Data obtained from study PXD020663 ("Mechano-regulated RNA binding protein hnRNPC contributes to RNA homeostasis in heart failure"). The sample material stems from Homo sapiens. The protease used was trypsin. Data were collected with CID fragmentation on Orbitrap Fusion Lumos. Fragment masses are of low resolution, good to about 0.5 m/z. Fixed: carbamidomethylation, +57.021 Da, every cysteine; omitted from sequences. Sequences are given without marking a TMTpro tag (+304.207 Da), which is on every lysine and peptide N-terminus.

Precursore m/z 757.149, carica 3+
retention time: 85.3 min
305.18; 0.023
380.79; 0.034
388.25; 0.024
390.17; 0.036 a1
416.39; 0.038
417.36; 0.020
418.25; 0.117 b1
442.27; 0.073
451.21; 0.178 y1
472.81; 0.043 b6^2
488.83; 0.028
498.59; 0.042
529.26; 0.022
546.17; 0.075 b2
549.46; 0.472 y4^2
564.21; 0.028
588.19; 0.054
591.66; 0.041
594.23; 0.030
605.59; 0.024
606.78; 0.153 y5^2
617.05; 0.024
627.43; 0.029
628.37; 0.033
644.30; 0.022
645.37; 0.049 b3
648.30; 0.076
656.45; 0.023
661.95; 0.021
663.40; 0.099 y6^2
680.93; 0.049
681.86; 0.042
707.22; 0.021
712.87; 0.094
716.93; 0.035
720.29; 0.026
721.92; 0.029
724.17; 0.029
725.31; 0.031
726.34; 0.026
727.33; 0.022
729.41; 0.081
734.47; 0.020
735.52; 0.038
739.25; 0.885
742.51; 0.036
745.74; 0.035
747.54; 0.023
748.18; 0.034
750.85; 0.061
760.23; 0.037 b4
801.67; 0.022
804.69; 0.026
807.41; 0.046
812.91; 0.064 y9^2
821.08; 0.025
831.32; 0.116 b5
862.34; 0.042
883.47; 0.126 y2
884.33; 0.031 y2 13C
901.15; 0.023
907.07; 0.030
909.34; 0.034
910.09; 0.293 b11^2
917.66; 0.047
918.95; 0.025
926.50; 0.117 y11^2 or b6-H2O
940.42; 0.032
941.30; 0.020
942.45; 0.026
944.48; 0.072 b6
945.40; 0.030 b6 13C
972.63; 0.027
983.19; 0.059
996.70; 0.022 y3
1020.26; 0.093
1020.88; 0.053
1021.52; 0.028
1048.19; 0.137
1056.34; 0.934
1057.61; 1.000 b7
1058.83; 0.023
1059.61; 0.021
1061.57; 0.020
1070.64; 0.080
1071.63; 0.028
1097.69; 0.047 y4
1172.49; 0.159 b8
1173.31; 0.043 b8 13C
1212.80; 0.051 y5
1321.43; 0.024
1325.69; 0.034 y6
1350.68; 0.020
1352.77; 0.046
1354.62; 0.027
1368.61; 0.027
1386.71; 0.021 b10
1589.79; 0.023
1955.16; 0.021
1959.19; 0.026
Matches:
1. LQVDALIDTIKK - 99%
Formula: C85[13C]21H184N18[15N]6O28 | Bonds covered: 11 of 11 | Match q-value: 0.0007 | Source protein: Unconventional myosin-XVIIIa (MYO18A, Q92614) | Protein positions: 1027-1038 | Observed mass: 2268.425 Da | Residues whose order the peaks leave open: none